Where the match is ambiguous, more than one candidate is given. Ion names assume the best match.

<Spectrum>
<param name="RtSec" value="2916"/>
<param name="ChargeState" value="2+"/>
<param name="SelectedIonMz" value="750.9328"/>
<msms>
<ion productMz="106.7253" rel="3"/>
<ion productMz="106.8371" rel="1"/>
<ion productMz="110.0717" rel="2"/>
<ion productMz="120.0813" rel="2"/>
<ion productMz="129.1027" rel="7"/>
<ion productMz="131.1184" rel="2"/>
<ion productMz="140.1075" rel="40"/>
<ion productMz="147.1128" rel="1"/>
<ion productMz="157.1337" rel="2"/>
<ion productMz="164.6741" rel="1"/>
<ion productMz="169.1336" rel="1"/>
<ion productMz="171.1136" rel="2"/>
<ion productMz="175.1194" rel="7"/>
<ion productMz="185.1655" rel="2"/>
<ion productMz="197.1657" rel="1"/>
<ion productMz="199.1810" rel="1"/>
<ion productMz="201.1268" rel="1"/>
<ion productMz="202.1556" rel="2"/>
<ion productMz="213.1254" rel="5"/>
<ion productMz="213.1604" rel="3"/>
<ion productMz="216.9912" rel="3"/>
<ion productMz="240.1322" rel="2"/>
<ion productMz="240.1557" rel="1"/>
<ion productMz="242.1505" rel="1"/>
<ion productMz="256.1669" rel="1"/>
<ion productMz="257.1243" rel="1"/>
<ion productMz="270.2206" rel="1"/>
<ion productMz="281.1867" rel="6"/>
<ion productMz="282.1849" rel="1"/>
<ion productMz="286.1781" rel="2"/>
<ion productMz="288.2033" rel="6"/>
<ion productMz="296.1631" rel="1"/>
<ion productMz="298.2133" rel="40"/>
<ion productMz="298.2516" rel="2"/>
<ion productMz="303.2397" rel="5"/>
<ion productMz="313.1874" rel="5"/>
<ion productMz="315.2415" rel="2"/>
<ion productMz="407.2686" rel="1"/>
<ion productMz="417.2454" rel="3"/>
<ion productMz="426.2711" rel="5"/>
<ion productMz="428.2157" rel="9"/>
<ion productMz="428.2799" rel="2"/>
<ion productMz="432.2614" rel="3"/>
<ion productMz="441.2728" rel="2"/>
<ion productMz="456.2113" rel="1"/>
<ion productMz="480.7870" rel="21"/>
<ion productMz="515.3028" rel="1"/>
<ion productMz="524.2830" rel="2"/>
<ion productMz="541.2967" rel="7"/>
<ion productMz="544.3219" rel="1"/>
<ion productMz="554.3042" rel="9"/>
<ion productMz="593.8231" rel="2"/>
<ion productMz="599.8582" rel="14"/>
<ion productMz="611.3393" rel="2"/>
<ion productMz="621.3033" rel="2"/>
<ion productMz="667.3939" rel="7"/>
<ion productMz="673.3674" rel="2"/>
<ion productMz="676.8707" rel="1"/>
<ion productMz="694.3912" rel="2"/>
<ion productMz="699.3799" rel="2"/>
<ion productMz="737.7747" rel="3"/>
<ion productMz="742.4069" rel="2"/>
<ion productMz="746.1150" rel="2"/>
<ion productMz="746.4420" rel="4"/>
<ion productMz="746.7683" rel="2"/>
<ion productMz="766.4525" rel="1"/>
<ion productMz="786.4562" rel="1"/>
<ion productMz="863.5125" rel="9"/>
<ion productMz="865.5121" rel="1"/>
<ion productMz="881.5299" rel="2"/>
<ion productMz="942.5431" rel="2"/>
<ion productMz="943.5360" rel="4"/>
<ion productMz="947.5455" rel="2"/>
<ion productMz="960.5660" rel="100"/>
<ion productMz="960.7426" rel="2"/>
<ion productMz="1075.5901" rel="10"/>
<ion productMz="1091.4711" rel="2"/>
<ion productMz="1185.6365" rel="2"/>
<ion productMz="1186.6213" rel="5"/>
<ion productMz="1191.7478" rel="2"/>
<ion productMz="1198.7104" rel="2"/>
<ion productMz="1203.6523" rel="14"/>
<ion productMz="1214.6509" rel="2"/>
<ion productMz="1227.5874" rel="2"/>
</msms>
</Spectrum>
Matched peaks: 175.1194 y1 | 288.2033 y2 | 417.2454 y3 | 554.3042 y4 | 667.3939 y5 | 766.4525 y6 | 863.5125 y7 | 432.2614 y7 2+ | 960.5660 y8 | 480.7870 y8 2+ | 1075.5901 y9 | 1203.6523 y10 | 694.3912 y11 2+ | 298.2133 b2 | 426.2711 b3 | 541.2967 b4 | 947.5455 b8 | 942.5431 y8-H2O | 943.5360 y8-NH3 | 1185.6365 y10-H2O | 1186.6213 y10-NH3 | 593.8231 y10-NH3 2+ | 281.1867 b2-NH3 | 270.2206 a2 | 185.1655 internal VI-CO | 213.1604 internal VI | 313.1874 internal K(prop)Q | 407.2686 internal PPVI | 428.2157 internal K(prop)QD | 544.3219 internal PPVIH | 673.3674 internal PPVIHE | 110.0717 immonium H
Best candidate: LK(prop)QDPPVIHELR
Reliability: highly likely
PTMs: propionylation on K2
Elemental formula: C68H113N19O19
Error: +3.4 ppm
Explained intensity: 66%
Bonds covered: 11 of 11
Source protein: DnaJ homolog subfamily B member 4 (DNAJB4, Q9UDY4)
Taxon: Homo sapiens
Neutral mass: 1499.851 Da

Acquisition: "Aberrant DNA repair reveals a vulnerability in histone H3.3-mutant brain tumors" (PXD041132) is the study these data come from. Sample source (organism): Homo sapiens. Sample conditions: strain: U2OS; material: cells (histone gel bands from total extract). The digest was prepared with trypsin. Peptides were fragmented with HCD and the spectra were recorded on Q Exactive HF.